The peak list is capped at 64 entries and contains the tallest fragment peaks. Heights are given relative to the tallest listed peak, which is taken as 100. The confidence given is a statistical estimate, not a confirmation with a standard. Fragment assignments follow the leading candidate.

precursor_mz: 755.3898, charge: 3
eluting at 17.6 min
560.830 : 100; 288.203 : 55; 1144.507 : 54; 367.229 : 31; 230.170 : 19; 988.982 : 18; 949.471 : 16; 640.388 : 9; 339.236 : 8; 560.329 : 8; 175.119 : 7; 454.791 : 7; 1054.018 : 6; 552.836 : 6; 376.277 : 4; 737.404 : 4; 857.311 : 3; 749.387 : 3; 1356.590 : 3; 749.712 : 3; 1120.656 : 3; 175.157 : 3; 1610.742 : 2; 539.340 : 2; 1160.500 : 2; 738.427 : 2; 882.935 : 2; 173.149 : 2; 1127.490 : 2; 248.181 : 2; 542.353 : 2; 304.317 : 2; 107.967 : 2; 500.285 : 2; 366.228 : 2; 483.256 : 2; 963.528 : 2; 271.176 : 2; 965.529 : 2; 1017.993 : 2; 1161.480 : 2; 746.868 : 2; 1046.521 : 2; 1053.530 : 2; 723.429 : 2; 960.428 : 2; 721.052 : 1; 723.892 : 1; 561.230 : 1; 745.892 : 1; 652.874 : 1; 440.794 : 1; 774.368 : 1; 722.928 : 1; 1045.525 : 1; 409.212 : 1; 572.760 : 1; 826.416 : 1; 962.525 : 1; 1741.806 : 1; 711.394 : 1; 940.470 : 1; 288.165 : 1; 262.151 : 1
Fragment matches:
175.119	y1
288.203	y2
500.285	y4
960.428	y8
1144.507	y10
572.760	y10(2+)
1356.590	y12
949.471	y15(2+)
367.229	b1
454.791	b4(2+)
1120.656	b6
560.830	b6(2+)
652.874	b8(2+)
882.935	b12(2+)
988.982	b14(2+)
1045.525	b15(2+)
271.176	y2-NH3
483.256	y4-NH3
1127.490	y10-NH3
940.470	y15-H2O(2+)
339.236	a1
749.387	precursor-H2O(3+)
749.712	precursor-NH3(3+)
542.353	internal-PSK(tmt)
230.170	whole tag
Peptide: (tmt)-HPSK(tmt)PDPSGEC(cam)NPDLR (0.99)
Modifications: a TMT 6/10/11-plex tag on the N-terminus, a TMT 6/10/11-plex tag on K4 and carbamidomethylation on C11
Theoretical neutral mass: 2263.1421 Da
Mass error: +2.4 ppm
Intensity explained: 79%
Bonds covered: 7 of 15
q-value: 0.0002
From protein: RB binding protein 4, chromatin remodeling factor (Rbbp7, A0A8I6AQI0)
Location: 157-172
Residues the ladder does not order: P2-K4, P5-D6, P7-S8, G9-N12, P13-D14

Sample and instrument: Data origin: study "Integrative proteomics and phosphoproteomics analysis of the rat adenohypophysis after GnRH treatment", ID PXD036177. Source species: Rattus norvegicus. Experimental condition: material: adenohypophysis; multiplexed conditions: negative control and GnRH (gonadorelin) treated. Enzymatic digestion was performed using trypsin. Fragmentation: HCD; instrument: Q Exactive HF.